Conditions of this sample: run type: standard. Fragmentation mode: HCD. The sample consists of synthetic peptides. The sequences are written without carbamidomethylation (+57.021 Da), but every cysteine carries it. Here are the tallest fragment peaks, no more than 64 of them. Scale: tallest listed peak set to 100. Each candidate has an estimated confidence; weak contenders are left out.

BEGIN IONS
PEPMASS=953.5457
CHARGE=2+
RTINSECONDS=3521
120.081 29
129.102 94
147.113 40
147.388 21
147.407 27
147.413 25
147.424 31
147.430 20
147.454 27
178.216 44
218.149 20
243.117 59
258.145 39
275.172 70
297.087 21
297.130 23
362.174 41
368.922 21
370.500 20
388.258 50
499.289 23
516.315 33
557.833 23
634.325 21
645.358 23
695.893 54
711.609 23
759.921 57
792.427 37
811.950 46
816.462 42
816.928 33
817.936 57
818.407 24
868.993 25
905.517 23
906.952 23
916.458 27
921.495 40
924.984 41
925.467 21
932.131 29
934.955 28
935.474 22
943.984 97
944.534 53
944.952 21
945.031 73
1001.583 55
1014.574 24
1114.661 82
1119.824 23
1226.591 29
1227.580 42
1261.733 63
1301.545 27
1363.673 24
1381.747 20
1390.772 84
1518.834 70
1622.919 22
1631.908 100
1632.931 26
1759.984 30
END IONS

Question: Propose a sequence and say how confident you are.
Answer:
1) GIIPRTLSYIFEQLQK, confident, 99%

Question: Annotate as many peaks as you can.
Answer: 147.113 = y1; 275.172 = y2; 388.258 = y3; 516.315 = y4; 645.358 = y5; 792.427 = y6; 905.517 = y7; 811.950 = y13++; 1001.583 = b9; 1114.661 = b10; 557.833 = b10++; 1261.733 = b11; 1390.772 = b12; 695.893 = b12++; 1518.834 = b13; 759.921 = b13++; 1631.908 = b14; 816.462 = b14++; 1759.984 = b15; 129.102 = y1-H2O; 258.145 = y2-NH3; 499.289 = y4-NH3; 944.534 = parent-H2O++; 945.031 = parent-NH3++; 120.081 = imm F

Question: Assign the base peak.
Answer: m/z 1631.908 is due to b14, that is, the first 14 residues (GIIPRTLSYIFEQL), charge 1+.

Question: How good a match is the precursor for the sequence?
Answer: The calculated m/z comes out at 953.5435, for an error of +2.3 ppm.

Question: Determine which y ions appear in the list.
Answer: y1, y2, y3, y4, y5, y6, y7 and y13.

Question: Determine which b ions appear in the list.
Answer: b9, b10, b11, b12, b13, b14 and b15.